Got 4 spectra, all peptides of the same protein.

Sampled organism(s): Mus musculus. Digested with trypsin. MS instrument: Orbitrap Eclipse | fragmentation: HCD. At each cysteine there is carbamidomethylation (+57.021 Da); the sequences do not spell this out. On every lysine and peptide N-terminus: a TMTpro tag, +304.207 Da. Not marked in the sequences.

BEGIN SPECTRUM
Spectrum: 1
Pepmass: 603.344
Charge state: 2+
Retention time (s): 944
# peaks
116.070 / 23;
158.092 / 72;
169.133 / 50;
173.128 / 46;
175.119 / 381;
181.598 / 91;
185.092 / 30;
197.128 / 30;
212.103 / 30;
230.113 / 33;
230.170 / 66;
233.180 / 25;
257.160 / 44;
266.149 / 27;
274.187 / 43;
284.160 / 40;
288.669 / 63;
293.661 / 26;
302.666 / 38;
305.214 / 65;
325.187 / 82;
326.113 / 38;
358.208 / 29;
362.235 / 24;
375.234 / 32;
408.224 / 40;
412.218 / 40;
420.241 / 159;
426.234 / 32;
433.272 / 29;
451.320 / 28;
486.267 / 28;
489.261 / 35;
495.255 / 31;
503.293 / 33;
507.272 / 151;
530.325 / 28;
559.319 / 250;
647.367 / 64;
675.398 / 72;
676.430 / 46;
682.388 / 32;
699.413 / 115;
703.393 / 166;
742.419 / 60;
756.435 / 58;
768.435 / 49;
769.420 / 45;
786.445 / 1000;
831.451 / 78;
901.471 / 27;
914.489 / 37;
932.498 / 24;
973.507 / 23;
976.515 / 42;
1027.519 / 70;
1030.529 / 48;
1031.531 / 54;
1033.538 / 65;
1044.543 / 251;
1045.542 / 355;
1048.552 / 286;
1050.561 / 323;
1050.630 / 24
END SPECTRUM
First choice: DSPVQTVR
Conf.: 0.99
Annotation:
y1-NH3 158.092
internal-PV-CO 169.133
y1 175.119
internal-SP 185.092
internal-PV 197.128
internal-QT-H2O 212.103
internal-QT 230.113
y2-NH3 257.160
internal-SPV-H2O 266.149
y2 274.187
internal-SPV 284.160
tag ion 305.214
internal-PVQ 325.187
y3-NH3 358.208
y3 375.234
internal-SPVQ 412.218
b1 420.241
internal-PVQT 426.234
y4-NH3 486.267
b2-H2O 489.261
y4 503.293
b2 507.272
a4 675.398
y6-NH3 682.388
y6 699.413
b4 703.393
y7-H2O 768.435
y7-NH3 769.420
y7 786.445
b5 831.451
b6-H2O 914.489
b6 932.498

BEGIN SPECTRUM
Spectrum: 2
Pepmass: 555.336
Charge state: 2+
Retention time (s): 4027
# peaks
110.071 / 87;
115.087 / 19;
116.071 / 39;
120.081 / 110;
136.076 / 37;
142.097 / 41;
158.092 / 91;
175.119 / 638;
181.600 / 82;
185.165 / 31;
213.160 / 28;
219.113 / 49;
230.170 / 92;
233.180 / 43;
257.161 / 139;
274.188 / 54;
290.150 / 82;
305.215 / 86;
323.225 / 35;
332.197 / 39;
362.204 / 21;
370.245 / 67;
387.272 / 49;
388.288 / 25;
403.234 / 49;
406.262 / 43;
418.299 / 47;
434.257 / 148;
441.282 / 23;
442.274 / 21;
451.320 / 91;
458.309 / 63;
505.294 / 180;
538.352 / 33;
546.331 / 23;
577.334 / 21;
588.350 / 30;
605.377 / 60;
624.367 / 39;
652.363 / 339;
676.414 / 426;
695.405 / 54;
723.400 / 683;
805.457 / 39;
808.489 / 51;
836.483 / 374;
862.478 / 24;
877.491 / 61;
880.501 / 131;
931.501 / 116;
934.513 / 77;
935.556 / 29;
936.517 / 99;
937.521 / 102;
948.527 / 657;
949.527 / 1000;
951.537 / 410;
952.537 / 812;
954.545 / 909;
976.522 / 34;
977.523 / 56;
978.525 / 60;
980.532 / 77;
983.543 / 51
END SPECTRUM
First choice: EAFALVR
Conf.: 0.99
Annotation:
imm. F 120.081
y1-NH3 158.092
y1 175.119
y2-NH3 257.161
y2 274.188
internal-AFA 290.150
tag ion 305.215
internal-FAL 332.197
y3-NH3 370.245
y3 387.272
internal-AFAL 403.234
a1 406.262
b1 434.257
y4-NH3 441.282
y4 458.309
b2 505.294
precursor-H2O(2+) 546.331
y5-NH3 588.350
y5 605.377
a3 624.367
b3 652.363
y6 676.414
a4 695.405
b4 723.400
a5 808.489
b5 836.483
b6 935.556

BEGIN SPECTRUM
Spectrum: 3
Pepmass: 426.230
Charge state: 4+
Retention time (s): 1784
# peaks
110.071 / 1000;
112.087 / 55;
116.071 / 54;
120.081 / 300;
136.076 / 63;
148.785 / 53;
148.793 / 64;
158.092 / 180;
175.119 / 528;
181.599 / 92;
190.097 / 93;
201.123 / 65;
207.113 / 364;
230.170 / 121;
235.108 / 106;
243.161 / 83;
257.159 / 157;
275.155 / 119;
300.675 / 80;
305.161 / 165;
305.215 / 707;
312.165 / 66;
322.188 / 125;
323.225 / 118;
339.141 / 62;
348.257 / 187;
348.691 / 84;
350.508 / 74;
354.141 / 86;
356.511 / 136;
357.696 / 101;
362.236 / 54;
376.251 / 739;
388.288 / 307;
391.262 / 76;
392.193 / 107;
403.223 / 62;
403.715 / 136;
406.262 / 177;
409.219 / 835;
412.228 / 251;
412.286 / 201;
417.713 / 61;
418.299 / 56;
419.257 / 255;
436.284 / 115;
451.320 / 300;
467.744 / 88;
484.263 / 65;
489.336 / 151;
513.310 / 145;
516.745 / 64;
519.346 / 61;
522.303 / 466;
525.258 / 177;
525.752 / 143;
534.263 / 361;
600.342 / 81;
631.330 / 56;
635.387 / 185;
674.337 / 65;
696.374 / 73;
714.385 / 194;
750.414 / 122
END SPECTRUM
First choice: AHSNHTDIISFR
Conf.: 0.99
Annotation:
imm. H 110.071
imm. R-NH3 112.087
imm. F 120.081
y1-NH3 158.092
y1 175.119
internal-IS 201.123
internal-SF-CO 207.113
internal-SF 235.108
b2(2+) 257.159
b3(2+) 300.675
y2-NH3 305.161
tag ion 305.215
y2 322.188
internal-HSN 339.141
a1 348.257
b4-H2O(2+) 348.691
internal-HTD 354.141
b7(3+) 356.511
b4(2+) 357.696
b1 376.251
y3-NH3 392.193
y3 409.219
b5-NH3(2+) 417.713
b6-H2O(2+) 467.744
b2 513.310
y4 522.303
b7-H2O(2+) 525.258
b7-NH3(2+) 525.752
b7(2+) 534.263
b3 600.342
y5 635.387
b4-H2O 696.374
b4 714.385
y6 750.414

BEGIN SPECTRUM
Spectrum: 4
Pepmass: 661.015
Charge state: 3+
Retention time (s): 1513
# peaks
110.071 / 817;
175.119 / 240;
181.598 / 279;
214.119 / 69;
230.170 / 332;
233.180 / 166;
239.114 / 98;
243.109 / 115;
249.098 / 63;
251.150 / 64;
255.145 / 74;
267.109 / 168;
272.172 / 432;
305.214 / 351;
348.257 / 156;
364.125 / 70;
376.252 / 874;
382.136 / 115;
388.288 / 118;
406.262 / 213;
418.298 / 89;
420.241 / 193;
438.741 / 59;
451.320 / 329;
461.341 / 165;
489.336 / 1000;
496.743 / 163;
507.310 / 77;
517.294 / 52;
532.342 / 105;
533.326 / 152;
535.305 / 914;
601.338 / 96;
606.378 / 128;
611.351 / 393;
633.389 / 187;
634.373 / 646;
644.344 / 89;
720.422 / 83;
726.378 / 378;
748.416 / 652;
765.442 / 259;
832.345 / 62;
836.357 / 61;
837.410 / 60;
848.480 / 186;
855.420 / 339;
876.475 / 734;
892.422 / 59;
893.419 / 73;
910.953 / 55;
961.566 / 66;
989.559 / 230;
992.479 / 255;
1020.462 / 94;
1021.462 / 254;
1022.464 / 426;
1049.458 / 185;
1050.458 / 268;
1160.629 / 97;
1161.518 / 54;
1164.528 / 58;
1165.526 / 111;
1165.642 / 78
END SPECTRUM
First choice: TEVNQIHEDCK
Conf.: 0.99
Annotation:
imm. H 110.071
internal-VN 214.119
internal-HE-CO 239.114
internal-NQ 243.109
internal-HE-H2O 249.098
internal-IH 251.150
internal-HE 267.109
tag ion 305.214
internal-HED-H2O 364.125
internal-HED 382.136
b1 406.262
y1 451.320
y5(2+) 496.743
a2 507.310
b2-H2O 517.294
b2 535.305
a3 606.378
y2 611.351
b3 634.373
a4 720.422
y3 726.378
b4 748.416
y4-H2O 837.410
a5 848.480
y4 855.420
b5 876.475
a6 961.566
b6 989.559
y5 992.479

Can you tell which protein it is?
Alanine--glyoxylate aminotransferase 2, mitochondrial (Agxt2, Q3UEG6).

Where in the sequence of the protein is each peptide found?
AHSNHTDIISFR (182-193), DSPVQTVR (242-249), EAFALVR (304-310), TEVNQIHEDCK (454-464).

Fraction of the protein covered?
The coverage comes to 38 of 513 residues, or 7%.